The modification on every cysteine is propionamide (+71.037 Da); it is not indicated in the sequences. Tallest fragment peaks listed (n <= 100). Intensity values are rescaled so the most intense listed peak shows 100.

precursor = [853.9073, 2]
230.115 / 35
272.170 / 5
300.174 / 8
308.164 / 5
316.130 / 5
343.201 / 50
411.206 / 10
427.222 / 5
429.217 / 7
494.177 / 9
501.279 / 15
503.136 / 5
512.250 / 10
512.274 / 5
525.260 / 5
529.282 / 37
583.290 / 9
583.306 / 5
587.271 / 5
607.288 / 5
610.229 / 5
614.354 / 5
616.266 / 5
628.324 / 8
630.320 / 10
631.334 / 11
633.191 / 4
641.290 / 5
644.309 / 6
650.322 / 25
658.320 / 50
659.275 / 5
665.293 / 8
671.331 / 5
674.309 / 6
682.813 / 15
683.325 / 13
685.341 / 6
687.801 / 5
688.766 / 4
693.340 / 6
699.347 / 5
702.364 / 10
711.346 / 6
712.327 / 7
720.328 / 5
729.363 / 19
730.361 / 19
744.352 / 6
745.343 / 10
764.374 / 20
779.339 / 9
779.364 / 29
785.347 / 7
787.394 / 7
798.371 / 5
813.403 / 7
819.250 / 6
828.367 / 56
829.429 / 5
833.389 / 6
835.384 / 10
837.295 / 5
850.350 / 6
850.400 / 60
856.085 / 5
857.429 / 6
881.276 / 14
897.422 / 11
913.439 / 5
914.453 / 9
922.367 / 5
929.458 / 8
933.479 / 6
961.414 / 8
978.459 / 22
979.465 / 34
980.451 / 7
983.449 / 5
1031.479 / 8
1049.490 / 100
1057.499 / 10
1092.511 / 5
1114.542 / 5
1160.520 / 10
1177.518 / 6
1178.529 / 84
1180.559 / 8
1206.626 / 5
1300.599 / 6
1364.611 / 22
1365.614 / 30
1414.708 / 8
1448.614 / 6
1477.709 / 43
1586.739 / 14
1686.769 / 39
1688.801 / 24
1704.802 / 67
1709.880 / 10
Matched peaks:
* 650.322 = y5
* 779.364 = y6 +E
* 850.400 = y7 +A
* 978.459 = y8 +Q
* 1049.490 = y9 +A
* 525.260 = y9++
* 1178.529 = y10 +E
* 1364.611 = y11 +W
* 682.813 = y11++
* 1477.709 = y12 +L
* 230.115 = b2 +TQ
* 343.201 = b3 +L
* 529.282 = b4 +W
* 658.320 = b5 +E
* 729.363 = b6 +A
* 857.429 = b7 +Q
* 1057.499 = b9 +AE
* 961.414 = y8-NH3
* 1031.479 = y9-H2O
* 1114.542 = y10-CH4SO
* 1160.520 = y10-H2O
* 674.309 = y11-NH3++
* 730.361 = y12-H2O++
* 512.250 = b4-NH3
* 641.290 = b5-NH3
* 711.346 = b6-H2O
* 712.327 = b6-NH3
* 829.429 = a7
* 300.174 = internal-LW
* 316.130 = internal-WE
* 411.206 = internal-LWE-H2O
* 429.217 = internal-LWE
* 1365.614 = y11 M+1
Call: TQLWEAQAEM[Oxidation]ENIK 99%
Mods: oxidation on M10; Formula: C73H115N19O26S; Calculated mass: 1705.7981 Da; Error: +1.1 ppm; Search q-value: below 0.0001; Protein's organism: Homo sapiens; Neutral mass: 1705.800 Da; Stretches of unproven order: T1-Q2, M10-K14

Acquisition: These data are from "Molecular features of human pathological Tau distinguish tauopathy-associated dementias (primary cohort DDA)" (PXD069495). Species: Homo sapiens. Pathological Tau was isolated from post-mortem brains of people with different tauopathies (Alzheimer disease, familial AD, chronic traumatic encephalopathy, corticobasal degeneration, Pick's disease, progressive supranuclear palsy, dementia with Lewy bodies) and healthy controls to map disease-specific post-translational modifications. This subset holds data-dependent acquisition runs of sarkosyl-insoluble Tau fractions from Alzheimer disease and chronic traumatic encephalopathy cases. Sample details: material: cerebral cortex; clinical group: chronic traumatic encephalopathy; extract: sarkosyl-insoluble fraction. Proteolytic enzyme: trypsin. Tandem mass spectra were obtained on timsTOF Pro.